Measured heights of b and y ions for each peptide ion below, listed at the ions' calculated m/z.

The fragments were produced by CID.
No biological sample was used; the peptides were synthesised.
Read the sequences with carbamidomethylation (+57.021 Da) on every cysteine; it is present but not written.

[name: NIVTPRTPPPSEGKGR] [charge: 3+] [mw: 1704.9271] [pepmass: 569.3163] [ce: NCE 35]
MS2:
(228.134, 10) b2+;
(327.203, 7) b3+;
(414.222, 1) y8++;
(417.257, 2) y4+;
(428.250, 2) b4+;
(440.256, 1) b8++;
(462.749, 6) y9++;
(488.782, 2) b9++;
(537.309, 1) b10++;
(546.299, 1) y5+;
(633.331, 2) y6+;
(639.849, 16) y12++;
(681.404, 2) b6+;
(690.373, 35) y13++;
(730.384, 10) y7+;
(739.907, 100) y14++;
(782.452, 2) b7+;
(827.437, 2) y8+
$$$$

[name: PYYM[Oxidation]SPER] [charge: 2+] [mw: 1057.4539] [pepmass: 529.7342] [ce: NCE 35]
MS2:
(175.119, 5) y1+;
(261.123, 30) b2+;
(399.676, 3) y6++;
(401.214, 11) y3+;
(424.187, 13) b3+;
(481.208, 8) y7++;
(488.246, 29) y4+;
(571.222, 16) b4+;
(635.282, 24) y5+;
(658.254, 4) b5+;
(798.345, 100) y6+;
(884.349, 5) b7+;
(961.408, 20) y7+
$$$$

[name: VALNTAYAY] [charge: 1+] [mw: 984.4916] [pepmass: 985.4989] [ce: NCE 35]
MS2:
(398.240, 2) b4+;
(487.219, 2) y4+;
(499.287, 4) b5+;
(570.325, 28) b6+;
(588.266, 7) y5+;
(702.309, 7) y6+;
(733.388, 46) b7+;
(804.425, 100) b8+;
(815.393, 11) y7+
$$$$

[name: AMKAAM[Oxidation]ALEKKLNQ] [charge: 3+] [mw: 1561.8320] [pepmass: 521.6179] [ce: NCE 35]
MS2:
(203.085, 4) b2+;
(261.119, 2) y2+;
(310.648, 1) b6++;
(315.700, 2) y5++;
(331.180, 2) b3+;
(346.167, 2) b7++;
(374.203, 2) y3+;
(380.222, 2) y6++;
(402.217, 5) b4+;
(402.709, 2) b8++;
(436.764, 2) y7++;
(467.230, 4) b9++;
(472.282, 2) y8++;
(473.254, 6) b5+;
(502.298, 19) y4+;
(545.800, 4) y9++;
(581.318, 21) y10++;
(595.325, 2) b11++;
(616.837, 55) y11++;
(620.289, 4) b6+;
(630.393, 6) y5+;
(651.867, 4) b12++;
(680.884, 100) y12++;
(691.327, 9) b7+;
(708.889, 31) b13++;
(746.405, 5) y13++;
(759.436, 11) y6+;
(804.411, 2) b8+;
(933.453, 1) b9+
$$$$

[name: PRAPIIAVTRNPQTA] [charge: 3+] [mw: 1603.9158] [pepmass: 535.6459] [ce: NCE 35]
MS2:
(191.103, 8) y2+;
(324.713, 4) b6++;
(360.232, 15) b7++;
(394.206, 4) y7++;
(409.766, 23) b8++;
(416.214, 17) y4+;
(422.251, 2) b4+;
(443.741, 6) y8++;
(460.290, 17) b9++;
(479.259, 6) y9++;
(538.340, 6) b10++;
(595.362, 79) b11++;
(643.888, 4) b12++;
(648.419, 8) b6+;
(686.358, 8) y6+;
(707.917, 100) b13++;
(719.456, 15) b7+;
(754.439, 2) y14++;
(758.441, 12) b14++;
(787.406, 13) y7+;
(818.525, 4) b8+;
(886.474, 27) y8+
$$$$

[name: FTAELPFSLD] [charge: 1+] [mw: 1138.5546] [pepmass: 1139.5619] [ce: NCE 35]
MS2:
(562.287, 3) b5+;
(578.282, 100) y5+;
(659.340, 2) b6+;
(691.366, 16) y6+;
(806.408, 10) b7+;
(820.409, 2) y7+;
(891.446, 5) y8+;
(893.440, 28) b8+;
(1006.524, 60) b9+
$$$$

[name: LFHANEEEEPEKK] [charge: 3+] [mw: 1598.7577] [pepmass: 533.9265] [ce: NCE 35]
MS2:
(251.155, 6) y4++;
(261.160, 7) b2+;
(275.208, 19) y2+;
(315.676, 2) y5++;
(356.674, 2) b6++;
(380.198, 8) y6++;
(398.219, 11) b3+;
(404.250, 1) y3+;
(421.196, 3) b7++;
(444.719, 8) y7++;
(469.256, 3) b4+;
(485.717, 5) b8++;
(501.303, 27) y4+;
(509.240, 2) y8++;
(550.238, 2) b9++;
(566.262, 6) y9++;
(583.299, 3) b5+;
(598.765, 3) b10++;
(601.780, 25) y10++;
(630.346, 8) y5+;
(663.286, 13) b11++;
(670.310, 100) y11++;
(712.341, 11) b6+;
(727.333, 2) b12++;
(743.844, 18) y12++;
(759.388, 11) y6+;
(841.384, 10) b7+;
(888.431, 2) y7+;
(970.427, 9) b8+;
(1099.469, 11) b9+;
(1131.516, 2) y9+
$$$$